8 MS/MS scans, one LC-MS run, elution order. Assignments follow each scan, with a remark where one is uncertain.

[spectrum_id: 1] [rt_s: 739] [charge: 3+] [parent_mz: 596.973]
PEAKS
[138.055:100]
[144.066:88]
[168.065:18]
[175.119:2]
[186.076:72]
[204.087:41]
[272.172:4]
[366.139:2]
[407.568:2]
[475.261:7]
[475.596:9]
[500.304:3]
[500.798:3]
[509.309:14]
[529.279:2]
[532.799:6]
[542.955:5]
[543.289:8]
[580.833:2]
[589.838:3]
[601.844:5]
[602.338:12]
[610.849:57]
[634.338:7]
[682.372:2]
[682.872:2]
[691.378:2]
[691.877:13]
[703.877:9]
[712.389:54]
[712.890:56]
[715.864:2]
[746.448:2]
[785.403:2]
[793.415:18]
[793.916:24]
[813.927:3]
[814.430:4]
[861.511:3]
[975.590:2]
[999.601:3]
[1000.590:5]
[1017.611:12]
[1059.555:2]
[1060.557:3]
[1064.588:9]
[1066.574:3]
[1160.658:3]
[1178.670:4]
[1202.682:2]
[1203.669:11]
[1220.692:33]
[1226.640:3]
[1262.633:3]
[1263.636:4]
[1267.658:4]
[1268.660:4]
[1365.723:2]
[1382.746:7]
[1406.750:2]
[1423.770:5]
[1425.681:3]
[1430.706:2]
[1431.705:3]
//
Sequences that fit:
1) [TMTpro]-T[Glycan:O-HexNAc2Hex1]QAGMRPR - 0.90
Backbone bonds with an ion: 3 of 7
Peak labels: HexNAc fragment 138.055; HexNAc fragment 144.066; HexNAc-2H2O 168.065; y1+ 175.119; HexNAc-H2O 186.076; HexNAc 204.087; y2+ 272.172; HexHexNAc 366.139; Y0+++ 407.568; b6++ 475.261; Y0++ 610.849; Y1++ 712.389; Y1++ isotope 712.890; b5+ 793.415; Y0+ 1220.692; Y1+ 1423.770

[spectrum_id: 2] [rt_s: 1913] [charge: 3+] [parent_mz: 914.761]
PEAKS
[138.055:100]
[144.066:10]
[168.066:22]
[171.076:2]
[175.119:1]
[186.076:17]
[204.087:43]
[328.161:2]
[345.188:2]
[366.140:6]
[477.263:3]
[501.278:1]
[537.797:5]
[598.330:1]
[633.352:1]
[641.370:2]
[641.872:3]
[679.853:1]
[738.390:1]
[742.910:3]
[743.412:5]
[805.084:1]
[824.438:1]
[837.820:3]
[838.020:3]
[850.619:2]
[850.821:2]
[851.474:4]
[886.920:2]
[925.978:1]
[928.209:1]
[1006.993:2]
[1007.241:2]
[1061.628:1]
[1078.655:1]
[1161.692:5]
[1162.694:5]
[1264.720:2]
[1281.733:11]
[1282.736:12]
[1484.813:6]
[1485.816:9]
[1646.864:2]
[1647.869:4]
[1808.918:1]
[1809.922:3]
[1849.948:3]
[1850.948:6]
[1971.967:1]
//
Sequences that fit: unassigned

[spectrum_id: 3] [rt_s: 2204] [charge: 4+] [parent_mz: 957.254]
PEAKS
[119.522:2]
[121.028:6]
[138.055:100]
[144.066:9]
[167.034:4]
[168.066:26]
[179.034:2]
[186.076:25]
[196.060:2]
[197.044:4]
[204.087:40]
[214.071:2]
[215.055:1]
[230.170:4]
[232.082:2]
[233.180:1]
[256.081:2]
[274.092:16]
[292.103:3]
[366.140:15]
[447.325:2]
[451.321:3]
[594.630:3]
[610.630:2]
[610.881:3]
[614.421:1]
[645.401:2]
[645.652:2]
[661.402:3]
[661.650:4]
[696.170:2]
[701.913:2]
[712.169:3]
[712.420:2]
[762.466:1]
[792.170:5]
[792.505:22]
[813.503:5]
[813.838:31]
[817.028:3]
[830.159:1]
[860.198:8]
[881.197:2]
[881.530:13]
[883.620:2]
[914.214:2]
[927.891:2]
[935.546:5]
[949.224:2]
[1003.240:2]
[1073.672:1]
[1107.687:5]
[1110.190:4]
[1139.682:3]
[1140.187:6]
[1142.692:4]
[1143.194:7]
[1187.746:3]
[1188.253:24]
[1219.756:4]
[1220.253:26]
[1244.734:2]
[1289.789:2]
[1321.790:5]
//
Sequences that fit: unidentified

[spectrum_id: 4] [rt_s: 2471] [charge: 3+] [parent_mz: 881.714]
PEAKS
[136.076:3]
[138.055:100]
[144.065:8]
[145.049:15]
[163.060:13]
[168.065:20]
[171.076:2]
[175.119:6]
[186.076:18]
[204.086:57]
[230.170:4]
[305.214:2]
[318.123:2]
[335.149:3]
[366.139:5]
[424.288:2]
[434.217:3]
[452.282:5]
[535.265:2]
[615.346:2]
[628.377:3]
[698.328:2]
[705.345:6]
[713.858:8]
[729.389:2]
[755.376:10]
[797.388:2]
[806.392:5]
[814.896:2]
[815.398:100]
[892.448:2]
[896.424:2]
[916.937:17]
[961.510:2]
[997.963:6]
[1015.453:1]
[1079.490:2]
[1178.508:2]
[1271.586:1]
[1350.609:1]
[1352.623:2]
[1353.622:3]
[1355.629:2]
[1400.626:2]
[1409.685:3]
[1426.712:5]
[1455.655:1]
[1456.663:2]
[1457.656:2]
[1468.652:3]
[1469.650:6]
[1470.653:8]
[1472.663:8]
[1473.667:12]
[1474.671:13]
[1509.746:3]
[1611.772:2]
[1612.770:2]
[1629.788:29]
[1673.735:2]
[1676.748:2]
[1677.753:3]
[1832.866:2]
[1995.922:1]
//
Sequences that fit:
1) [TMTpro]-FYN[Glycan:HexNAc2Hex5]YTVC[Carbamidomethyl]R - 0.90
Backbone bonds with an ion: 7 of 7
Peak labels: Imm-Y 136.076; HexNAc fragment 138.055; HexNAc fragment 144.065; HexNAc-2H2O 168.065; y1+ 175.119; HexNAc-H2O 186.076; HexNAc 204.086; intact tag 305.214; y2-NH3+ 318.123; y2+ 335.149; HexHexNAc 366.139; a1+ 424.288; y3+ 434.217; b1+ 452.282; y4+ 535.265; b2+ 615.346; y5+ 698.328; Y0++ 713.858; b3+ 729.389; Y1++ 815.398; b4+ 892.448; Y2++ 916.937; Y3++ 997.963; Y0+ 1426.712; Y1+ 1629.788; Y2+ 1832.866

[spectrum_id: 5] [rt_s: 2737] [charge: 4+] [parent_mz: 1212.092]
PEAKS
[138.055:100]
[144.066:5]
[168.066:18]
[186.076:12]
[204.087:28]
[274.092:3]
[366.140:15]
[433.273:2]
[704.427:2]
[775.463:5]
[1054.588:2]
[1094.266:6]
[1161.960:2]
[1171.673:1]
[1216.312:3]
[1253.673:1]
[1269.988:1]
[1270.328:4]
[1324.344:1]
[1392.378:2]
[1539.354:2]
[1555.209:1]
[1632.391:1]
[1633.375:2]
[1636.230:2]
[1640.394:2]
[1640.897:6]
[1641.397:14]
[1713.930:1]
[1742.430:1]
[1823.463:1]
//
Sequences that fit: no confident match

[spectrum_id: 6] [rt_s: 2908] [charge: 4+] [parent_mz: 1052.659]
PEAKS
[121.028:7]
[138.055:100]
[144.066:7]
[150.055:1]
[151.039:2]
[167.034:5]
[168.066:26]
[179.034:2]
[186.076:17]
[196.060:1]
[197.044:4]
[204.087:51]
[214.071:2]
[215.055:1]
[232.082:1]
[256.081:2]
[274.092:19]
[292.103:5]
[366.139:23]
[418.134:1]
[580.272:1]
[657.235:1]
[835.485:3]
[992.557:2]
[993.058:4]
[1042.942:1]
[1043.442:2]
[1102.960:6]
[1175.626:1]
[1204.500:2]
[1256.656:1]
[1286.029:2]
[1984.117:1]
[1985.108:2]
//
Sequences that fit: no peptide assigned

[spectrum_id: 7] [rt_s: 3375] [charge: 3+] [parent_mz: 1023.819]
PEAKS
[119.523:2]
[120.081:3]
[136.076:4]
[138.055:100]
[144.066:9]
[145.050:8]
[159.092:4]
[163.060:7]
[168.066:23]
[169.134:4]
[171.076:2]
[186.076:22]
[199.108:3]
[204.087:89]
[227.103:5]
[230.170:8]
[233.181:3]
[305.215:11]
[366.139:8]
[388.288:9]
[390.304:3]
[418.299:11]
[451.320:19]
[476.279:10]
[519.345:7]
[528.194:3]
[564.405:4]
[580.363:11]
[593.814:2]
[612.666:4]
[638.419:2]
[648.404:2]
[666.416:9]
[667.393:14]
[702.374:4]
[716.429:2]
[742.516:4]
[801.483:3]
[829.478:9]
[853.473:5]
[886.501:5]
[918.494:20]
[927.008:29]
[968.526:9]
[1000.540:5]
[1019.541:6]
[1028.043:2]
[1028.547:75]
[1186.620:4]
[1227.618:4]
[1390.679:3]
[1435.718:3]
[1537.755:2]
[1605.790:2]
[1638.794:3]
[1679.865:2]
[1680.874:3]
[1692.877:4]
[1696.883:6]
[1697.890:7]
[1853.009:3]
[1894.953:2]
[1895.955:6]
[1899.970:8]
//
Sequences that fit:
1) [TMTpro]-LTFYGN[Glycan:HexNAc2Hex5]WSEK[TMTpro] - 0.90
Backbone bonds with an ion: 9 of 9
Peak labels: Imm-F 120.081; Imm-Y 136.076; HexNAc fragment 138.055; HexNAc fragment 144.066; Imm-W 159.092; HexNAc-2H2O 168.066; HexNAc-H2O 186.076; HexNAc 204.087; intact tag 305.215; HexHexNAc 366.139; a1+ 390.304; b1+ 418.299; y1+ 451.320; b2+ 519.345; Hex2HexNAc 528.194; y2+ 580.363; a3+ 638.419; b3-H2O+ 648.404; b3+ 666.416; y3+ 667.393; a4+ 801.483; b4+ 829.478; y4+ 853.473; b5+ 886.501; Y0++ 927.008; b6+ 1000.540; Y1++ 1028.547; b7+ 1186.620; y9+ 1435.718; Y0+ 1853.009

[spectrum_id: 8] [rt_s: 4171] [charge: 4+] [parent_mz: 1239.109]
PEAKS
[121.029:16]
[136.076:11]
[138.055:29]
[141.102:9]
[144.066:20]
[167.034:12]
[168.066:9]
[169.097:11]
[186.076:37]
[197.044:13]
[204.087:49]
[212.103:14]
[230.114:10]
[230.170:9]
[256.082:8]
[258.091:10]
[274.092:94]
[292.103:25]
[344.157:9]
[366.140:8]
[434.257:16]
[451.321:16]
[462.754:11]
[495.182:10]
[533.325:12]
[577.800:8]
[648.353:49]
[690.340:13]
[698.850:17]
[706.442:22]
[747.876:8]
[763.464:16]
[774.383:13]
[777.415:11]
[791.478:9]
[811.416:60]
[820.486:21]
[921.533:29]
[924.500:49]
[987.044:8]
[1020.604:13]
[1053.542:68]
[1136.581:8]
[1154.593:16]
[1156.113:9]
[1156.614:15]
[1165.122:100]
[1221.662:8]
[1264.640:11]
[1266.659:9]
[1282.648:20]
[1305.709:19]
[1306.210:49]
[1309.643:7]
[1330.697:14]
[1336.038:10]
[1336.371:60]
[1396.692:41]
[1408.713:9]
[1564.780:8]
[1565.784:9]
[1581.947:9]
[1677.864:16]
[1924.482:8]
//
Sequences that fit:
1) [TMTpro]-EVDYLETQNPALPC[Carbamidomethyl]VEFDEK[TMTpro]VTGGPGTK[TMTpro], carrying O-linked sugar of composition HexNAc1Hex1NeuAc2 (+947.323 Da) at an undetermined site - 0.90
Peak labels: Imm-Y 136.076; HexNAc fragment 138.055; internal PA-CO 141.102; HexNAc fragment 144.066; HexNAc-2H2O 168.066; internal PA 169.097; HexNAc-H2O 186.076; HexNAc 204.087; internal NP 212.103; internal TQ 230.114; internal PC[Carbamidomethyl] 258.091; NeuAc-H2O 274.092; NeuAc 292.103; internal TQN 344.157; HexHexNAc 366.140; b1+ 434.257; y1+ 451.321; b2+ 533.325; b3+ 648.353; y4+ 706.442; y5+ 763.464; y10++ 791.478; b4+ 811.416; y6+ 820.486; y7+ 921.533; b5+ 924.500; y13++ 987.044; y8+ 1020.604; b6+ 1053.542; b7-H2O+ 1136.581; b7+ 1154.593; y16-H2O++ 1156.113; y16-NH3++ 1156.614; y16++ 1165.122; y17++ 1221.662; b8-H2O+ 1264.640; b8+ 1282.648; y19++ 1305.709; y19++ isotope 1306.210; Y0+++ 1336.038; b9+ 1396.692; b11+ 1564.780; b11+ isotope 1565.784; y10+ 1581.947; b12+ 1677.864

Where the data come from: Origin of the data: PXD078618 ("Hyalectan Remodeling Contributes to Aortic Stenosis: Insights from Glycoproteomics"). The sample was taken from Homo sapiens. Sample details: material: aortic valve leaflet; extract: guanidine HCl extract, glycopeptide enriched (HILIC-Z); multiplexed groups: control valve, noncalcified and calcified regions of diseased valve, pooled reference. Protease for the digest: trypsin. MS instrument: Orbitrap Ascend | fragmentation: HCD.